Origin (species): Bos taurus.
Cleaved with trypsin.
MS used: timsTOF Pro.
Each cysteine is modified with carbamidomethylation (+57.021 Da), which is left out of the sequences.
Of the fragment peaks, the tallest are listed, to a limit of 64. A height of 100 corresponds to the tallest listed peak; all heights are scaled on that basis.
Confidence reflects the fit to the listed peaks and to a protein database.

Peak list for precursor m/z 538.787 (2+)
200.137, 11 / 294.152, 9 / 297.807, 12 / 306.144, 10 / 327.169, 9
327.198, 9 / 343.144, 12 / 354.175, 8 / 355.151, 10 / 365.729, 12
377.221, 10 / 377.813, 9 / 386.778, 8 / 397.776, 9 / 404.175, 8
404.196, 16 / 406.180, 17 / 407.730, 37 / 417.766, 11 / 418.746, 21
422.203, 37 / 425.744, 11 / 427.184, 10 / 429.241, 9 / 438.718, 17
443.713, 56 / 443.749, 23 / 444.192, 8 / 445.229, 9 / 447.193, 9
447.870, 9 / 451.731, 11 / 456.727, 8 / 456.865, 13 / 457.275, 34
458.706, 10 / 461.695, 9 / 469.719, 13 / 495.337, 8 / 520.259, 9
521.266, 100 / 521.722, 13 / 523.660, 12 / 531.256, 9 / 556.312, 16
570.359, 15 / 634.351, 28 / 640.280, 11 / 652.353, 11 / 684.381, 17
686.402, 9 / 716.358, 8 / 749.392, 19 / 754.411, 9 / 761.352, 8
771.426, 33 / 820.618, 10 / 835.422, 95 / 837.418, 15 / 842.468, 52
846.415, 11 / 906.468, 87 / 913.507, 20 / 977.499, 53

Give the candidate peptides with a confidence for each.
VAASNIVQM(+15.99)K [0.99]

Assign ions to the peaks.
- y2+, 294.152
- internal NIV, 327.198
- y3-H2O+, 404.196
- y3+, 422.203
- y8-NH3++, 445.229
- y4-CH4SO+, 457.275
- y4+, 521.266
- b6+, 556.312
- y5-CH4SO+, 570.359
- y5+, 634.351
- y7-CH4SO+, 771.426
- y7+, 835.422
- y8-CH4SO+, 842.468
- y8+, 906.468
- y9-CH4SO+, 913.507
- y9+, 977.499

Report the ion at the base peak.
mz=521.266; ion=y4+; description=the last 4 residues (VQMK), charge 1+

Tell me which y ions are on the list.
y2, y3, y4, y5, y7, y8 and y9.

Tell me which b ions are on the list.
b6.